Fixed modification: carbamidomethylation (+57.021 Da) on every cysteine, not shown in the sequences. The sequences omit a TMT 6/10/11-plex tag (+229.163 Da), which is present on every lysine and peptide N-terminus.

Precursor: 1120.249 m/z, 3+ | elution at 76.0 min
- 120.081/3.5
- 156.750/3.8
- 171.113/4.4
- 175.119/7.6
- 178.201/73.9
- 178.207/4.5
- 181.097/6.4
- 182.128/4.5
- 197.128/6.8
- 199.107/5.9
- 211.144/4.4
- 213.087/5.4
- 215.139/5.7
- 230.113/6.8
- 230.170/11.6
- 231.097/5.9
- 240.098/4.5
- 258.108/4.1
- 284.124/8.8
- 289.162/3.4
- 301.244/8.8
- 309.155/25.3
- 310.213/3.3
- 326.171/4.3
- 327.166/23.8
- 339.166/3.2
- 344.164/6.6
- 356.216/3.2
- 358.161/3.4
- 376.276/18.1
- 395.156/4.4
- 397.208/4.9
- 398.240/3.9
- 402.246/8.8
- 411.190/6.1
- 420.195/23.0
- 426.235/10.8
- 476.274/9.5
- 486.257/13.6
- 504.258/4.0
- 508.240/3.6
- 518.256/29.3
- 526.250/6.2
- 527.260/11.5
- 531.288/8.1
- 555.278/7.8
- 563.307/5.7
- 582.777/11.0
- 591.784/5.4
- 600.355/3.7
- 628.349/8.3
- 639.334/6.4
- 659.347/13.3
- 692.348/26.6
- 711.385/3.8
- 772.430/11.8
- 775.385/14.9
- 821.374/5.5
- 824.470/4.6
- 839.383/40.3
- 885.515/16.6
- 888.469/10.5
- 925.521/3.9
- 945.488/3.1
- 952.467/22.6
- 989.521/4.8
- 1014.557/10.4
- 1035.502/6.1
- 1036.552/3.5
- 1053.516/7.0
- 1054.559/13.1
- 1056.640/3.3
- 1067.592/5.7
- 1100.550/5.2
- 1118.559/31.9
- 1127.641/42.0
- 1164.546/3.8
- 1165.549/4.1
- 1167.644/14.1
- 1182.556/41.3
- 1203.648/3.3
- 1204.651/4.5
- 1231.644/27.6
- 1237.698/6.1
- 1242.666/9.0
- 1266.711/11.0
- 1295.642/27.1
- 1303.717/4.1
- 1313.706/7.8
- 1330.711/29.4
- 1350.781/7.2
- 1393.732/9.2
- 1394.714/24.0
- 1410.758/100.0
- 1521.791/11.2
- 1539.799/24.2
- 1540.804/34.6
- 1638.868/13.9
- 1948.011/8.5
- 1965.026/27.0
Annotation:
| m/z | ion |
|---|---|
| 175.119 | y1 +R |
| 289.162 | y2 +N |
| 402.246 | y3 +L |
| 531.288 | y4 +E |
| 659.347 | y5 +Q |
| 772.430 | y6 +L |
| 885.515 | y7 +L |
| 1014.557 | y8 +E |
| 1127.641 | y9 +L |
| 1242.666 | y10 +D |
| 1313.706 | y11 +A |
| 1410.758 | y12 +P |
| 1539.799 | y13 +E |
| 1638.868 | y14 +V |
| 1965.026 | y17 +PTQ |
| 476.274 | b2 +VM[Oxidation] |
| 563.307 | b3 +S |
| 692.348 | b4 +E |
| 839.383 | b5 +M[Oxidation] |
| 952.467 | b6 +L |
| 1053.516 | b7 +T |
| 1182.556 | b8 +E |
| 1295.642 | b9 +L |
| 1394.714 | b10 +V |
| 1393.732 | y12-NH3 |
| 1521.791 | y13-H2O |
| 1948.011 | y17-NH3 |
| 628.349 | b4-CH4SO |
| 775.385 | b5-CH4SO |
| 821.374 | b5-H2O |
| 888.469 | b6-CH4SO |
| 989.521 | b7-CH4SO |
| 1035.502 | b7-H2O |
| 1118.559 | b8-CH4SO |
| 1164.546 | b8-H2O |
| 1231.644 | b9-CH4SO |
| 1330.711 | b10-CH4SO |
| 301.244 | a1 |
| 171.113 | int. PT-CO |
| 181.097 | int. PT-H2O |
| 197.128 | int. VP |
| 199.107 | int. PT |
| 213.087 | int. TE-H2O |
| 215.139 | int. LT |
| 230.113 | int. TQ |
| 231.097 | int. TE |
| 240.098 | int. QE-H2O |
| 258.108 | int. QE |
| 284.124 | int. PAD |
| 309.155 | int. PTQ-H2O |
| 310.213 | int. LVP |
| 326.171 | int. VEP |
| 327.166 | int. PTQ |
| 356.216 | int. LEL |
| 358.161 | int. DLE |
| 397.208 | int. VEPA |
| 426.235 | int. VPTQ |
| 526.250 | int. PADLE |
| 555.278 | int. PTQVE |
| 639.334 | int. PADLEL |
| 230.170 | tag ion |
| 1165.549 | b8-H2O 13C |
| 1540.804 | y13 13C |
Best hit: VM[Oxidation]SEM[Oxidation]LTELVPTQVEPADLELLQELNR
Confidence: 99%
Molecular formula: C142[13C]4H245N34[15N]O50S2
Source protein: Target of Myb1 membrane trafficking protein (Tom1, O88746)
Location: 233-259
Precursor neutral mass: 3357.725 Da
Residues whose order the peaks leave open: V1-M2, P11-Q13

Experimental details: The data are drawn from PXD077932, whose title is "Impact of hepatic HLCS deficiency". The origin of the sample is Mus musculus. Sample conditions: run type: fraction series; material: liver; genotype: Hlcs floxed; time: 24 h fasted; tmt mix: eGFP-injected control and iCre-injected Hlcs liver knockout; fraction: 14. The protease used was trypsin. Acquired on Orbitrap Fusion Lumos with HCD.